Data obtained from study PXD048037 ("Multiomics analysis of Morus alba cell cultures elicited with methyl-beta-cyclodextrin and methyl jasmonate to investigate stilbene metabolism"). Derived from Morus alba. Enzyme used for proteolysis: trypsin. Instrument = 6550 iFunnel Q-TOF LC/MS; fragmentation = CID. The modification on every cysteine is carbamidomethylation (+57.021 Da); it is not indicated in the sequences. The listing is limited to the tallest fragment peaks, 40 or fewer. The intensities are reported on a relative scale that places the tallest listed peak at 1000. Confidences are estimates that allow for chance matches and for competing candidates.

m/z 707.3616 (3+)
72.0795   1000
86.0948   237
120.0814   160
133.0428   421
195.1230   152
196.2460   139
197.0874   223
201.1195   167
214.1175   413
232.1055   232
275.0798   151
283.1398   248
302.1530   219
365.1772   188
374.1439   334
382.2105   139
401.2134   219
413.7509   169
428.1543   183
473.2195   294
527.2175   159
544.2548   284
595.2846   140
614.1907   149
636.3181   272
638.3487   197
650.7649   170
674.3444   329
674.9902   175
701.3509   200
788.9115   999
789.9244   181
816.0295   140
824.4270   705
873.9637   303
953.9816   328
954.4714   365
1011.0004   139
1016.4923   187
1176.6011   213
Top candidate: VNCVAPGFVPTHFADFITK (0.90)
Modifications: only the fixed ones | Chemical formula: C99H146N24O26S | Precursor error: +3.2 ppm | Cleavages seen: 7 of 18 | From protein: Dehydrogenase/reductase SDR family member 4 (L484_013612, W9QX41) | Precursor neutral mass: 2119.063 Da | Order not shown by the fragments: P6-F8, P10-K19
Peaks accounted for: y10 (1176.6011); y11^2+ +V (638.3487); y14^2+ +PGF (788.9115); y15^2+ +A (824.4270); y16^2+ +V (873.9637); y17^2+ +C (953.9816); y17^3+ (636.3181); y18^2+ +N (1011.0004); b2 +VN (214.1175); b3 +C (374.1439); b4 +V (473.2195); b5 +A (544.2548); precursor-H2O^3+ (701.3509); int NC (275.0798); immonium V (72.0795); immonium L/I (86.0948); immonium F (120.0814); immonium C(cam) (133.0428)